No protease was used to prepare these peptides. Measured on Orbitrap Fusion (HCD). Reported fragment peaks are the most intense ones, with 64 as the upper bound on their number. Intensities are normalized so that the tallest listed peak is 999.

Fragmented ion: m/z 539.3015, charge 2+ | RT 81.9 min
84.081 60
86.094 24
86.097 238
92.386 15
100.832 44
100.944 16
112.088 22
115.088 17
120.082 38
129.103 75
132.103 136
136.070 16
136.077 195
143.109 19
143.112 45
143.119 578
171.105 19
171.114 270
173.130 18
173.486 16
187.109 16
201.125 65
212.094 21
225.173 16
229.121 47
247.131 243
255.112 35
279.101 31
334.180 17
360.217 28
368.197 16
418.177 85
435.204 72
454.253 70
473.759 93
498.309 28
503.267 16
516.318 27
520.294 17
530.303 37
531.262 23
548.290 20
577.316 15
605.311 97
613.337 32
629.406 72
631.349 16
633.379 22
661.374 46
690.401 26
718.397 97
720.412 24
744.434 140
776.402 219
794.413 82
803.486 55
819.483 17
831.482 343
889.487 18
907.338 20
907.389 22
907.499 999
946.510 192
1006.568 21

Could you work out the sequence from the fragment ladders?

The precursor is at m/z 539.3015, its charge is 2+, and its neutral mass is 1076.588 Da.

Reading the y ions from the C-terminus, with water plus a proton (19.018) as the start:
y1 132.103: +113.085 = L/I
y2 247.131: +115.028 = D
y3 360.217: +113.086 = L/I
y5 629.406: +269.189 = a gap, perhaps L/I + R
y6 744.434: +115.028 = D
y7 907.499: +163.065 = Y
y8 1006.568: +99.069 = V
MH+ minus the last y ion: 71.03 = A

We read the b series from the N-terminus, starting from a proton (1.007):
b2 171.114: +170.107 = a gap, perhaps A + V, or G + L/I
b3 334.180: +163.066 = Y
b5 605.311: +271.131 = a gap, perhaps D + R
b6 718.397: +113.086 = L/I
b7 831.482: +113.085 = L/I
b8 946.510: +115.028 = D
Subtract the last b ion from the whole peptide (MH+, less water): 113.08 = L/I

From b 605.311, y 629.406 and the neutral mass: 156.11 = R

This spectrum was matched to AVYDRILDL, which has a computed mass of 1076.587 Da. The masses do not tell L from I, so that choice is not read from the ladders.

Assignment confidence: 99%
Matched peaks:
- immonium L/I, 86.097
- immonium R-NH3, 112.088
- y1, 132.103
- immonium Y, 136.077
- a2, 143.119
- b2, 171.114
- y2-H2O, 229.121
- y2, 247.131
- internal YD, 279.101
- b3, 334.180
- y3, 360.217
- internal YDR, 435.204
- y7 2+, 454.253
- b8 2+, 473.759
- internal DRIL, 498.309
- prec-H2O 2+, 530.303
- internal YDRI, 548.290
- a5, 577.316
- b5, 605.311
- y5, 629.406
- a6, 690.401
- b6, 718.397
- y6, 744.434
- a7, 803.486
- b7, 831.482
- y7-H2O, 889.487
- y7, 907.499
- b8, 946.510
- y8, 1006.568